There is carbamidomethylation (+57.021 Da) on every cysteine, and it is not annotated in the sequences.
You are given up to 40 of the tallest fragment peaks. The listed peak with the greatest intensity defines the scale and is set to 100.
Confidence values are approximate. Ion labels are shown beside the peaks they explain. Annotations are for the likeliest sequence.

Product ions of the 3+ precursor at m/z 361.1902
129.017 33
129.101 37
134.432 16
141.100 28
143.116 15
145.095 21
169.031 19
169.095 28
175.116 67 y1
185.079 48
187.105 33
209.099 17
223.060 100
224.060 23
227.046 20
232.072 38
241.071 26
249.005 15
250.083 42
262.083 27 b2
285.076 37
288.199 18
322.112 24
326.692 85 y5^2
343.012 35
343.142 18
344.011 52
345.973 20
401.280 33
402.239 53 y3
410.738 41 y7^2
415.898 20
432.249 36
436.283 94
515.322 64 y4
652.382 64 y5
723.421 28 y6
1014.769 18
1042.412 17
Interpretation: TCPAHLQVR
Assignment confidence: high
Precursor error: -1.0 ppm
Matched intensity: 31%
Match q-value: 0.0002

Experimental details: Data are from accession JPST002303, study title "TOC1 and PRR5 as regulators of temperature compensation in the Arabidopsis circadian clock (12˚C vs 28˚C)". Organism: Arabidopsis thaliana. Digestion of the proteins employed trypsin. Instrument: Orbitrap Exploris 480 (fragmentation by HCD).